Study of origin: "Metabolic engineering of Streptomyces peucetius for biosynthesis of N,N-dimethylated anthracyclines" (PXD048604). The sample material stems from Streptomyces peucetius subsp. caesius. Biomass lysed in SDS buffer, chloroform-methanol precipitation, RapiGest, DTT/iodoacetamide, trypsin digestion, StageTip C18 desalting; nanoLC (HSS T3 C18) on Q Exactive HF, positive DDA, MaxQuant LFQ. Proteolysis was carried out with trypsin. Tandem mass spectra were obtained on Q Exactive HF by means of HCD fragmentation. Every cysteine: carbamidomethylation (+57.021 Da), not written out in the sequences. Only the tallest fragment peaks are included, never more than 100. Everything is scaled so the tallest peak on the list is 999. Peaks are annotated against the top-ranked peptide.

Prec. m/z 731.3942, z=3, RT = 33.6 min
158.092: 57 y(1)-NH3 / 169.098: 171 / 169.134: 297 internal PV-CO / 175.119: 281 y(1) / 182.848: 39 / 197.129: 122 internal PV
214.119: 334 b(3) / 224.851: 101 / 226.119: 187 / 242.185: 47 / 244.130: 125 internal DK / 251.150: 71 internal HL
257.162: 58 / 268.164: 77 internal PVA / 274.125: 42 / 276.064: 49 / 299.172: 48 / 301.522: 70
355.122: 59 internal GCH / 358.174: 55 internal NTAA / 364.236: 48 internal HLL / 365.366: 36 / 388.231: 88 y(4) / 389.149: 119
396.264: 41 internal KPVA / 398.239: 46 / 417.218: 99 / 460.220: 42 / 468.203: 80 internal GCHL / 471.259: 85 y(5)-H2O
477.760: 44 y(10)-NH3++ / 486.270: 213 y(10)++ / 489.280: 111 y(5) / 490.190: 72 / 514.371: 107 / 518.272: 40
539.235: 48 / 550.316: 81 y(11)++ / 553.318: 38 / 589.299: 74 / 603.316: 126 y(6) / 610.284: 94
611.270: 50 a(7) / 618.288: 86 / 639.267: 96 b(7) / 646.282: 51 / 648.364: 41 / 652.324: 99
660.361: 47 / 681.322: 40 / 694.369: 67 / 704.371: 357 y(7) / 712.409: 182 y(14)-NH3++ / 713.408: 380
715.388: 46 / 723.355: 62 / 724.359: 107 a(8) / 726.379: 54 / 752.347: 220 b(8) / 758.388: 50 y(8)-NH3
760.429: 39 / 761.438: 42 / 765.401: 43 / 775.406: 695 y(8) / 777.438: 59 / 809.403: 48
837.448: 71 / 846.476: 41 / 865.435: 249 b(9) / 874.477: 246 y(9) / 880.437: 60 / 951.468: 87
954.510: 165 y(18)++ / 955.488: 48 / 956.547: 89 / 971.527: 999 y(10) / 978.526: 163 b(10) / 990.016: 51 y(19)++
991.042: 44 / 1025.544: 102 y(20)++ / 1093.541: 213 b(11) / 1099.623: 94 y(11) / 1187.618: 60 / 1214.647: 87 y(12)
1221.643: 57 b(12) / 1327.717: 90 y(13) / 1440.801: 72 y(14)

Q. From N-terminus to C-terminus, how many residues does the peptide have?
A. Residue count: 22.

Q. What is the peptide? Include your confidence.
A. AAAAGCHLLLDKPVATNTAAAR 99%

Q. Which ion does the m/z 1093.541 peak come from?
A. mz=1093.541; ion=b(11); description=the first 11 residues (AAAAGCHLLLD), charge 1+